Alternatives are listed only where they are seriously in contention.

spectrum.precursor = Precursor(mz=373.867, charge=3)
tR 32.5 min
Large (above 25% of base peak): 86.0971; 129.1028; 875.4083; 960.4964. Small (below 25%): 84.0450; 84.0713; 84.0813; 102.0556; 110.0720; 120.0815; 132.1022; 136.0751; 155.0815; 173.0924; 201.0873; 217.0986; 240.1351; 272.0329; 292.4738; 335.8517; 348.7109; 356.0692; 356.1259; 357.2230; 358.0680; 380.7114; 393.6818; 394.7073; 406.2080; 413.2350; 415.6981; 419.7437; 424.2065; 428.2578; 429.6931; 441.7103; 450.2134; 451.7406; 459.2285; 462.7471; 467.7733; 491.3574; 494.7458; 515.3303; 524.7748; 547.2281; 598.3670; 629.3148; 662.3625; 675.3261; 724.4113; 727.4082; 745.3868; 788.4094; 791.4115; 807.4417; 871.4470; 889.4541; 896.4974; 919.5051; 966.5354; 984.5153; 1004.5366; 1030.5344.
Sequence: AEKEM(ox)RNLI (prob. 0.99)
Mods: oxidation on M5
Elemental formula: C46H82N14O16S
Calculated monoisotopic mass: 1118.5754 Da
Bonds covered: 7 of 8
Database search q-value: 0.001
Protein: Serine/threonine-protein kinase RIO1 (RIOK1, Q9BRS2)
Protein positions: 247-255
Taxon: Homo sapiens
Observed mass: 1118.579 Da
Residues whose order the peaks leave open: R6-N7
Peak labels:
132.1022: y1+
515.3303: y4+
662.3625: y5+
791.4115: y6+
919.5051: y7+
524.7748: y8++
201.0873: b2+
875.4083: b7+
494.7458: b8++
598.3670: y5-CH4SO+
727.4082: y6-CH4SO+
451.7406: y7-NH3++
1030.5344: y8-H2O+
429.6931: b7-NH3++
173.0924: a2+
547.2281: int EM(ox)RN
84.0450: imm(E-H2O)
84.0813: imm(K-NH3)
86.0971: imm(L/I)
102.0556: imm(E)

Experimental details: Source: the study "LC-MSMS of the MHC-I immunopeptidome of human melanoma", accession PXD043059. Organism(s): Homo sapiens. Recorded for this sample: extract: MHC class I immunoprecipitated peptides. Data were acquired on peptides that had not been treated with a protease. The spectra were recorded on orbitrap.